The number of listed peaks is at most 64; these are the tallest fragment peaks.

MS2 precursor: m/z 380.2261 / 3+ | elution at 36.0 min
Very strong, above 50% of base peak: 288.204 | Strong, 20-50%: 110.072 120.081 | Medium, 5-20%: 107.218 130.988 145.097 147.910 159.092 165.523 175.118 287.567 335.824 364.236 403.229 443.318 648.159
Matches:
1) LIHSTLADIR (confidence 0.90)
PTMs: none
Chemical formula: C50H87N15O15
Matched intensity: 57%
Bond coverage: 4 of 9
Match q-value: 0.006
Source protein: RNA-binding protein KhpB (khpB, A0AA87TFL8)
Measured neutral mass: 1137.656 Da
Order taken from the database: L1-H3, S4-A7
Ion assignments:
  110.072 immonium H
  175.118 y1
  288.204 y2
  364.236 b3
  403.229 y3

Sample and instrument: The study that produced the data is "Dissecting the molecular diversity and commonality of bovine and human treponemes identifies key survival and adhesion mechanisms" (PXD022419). Experimental condition: material: cell pellet. Proteolysis was carried out with trypsin. Mass spectrometer: Q Exactive.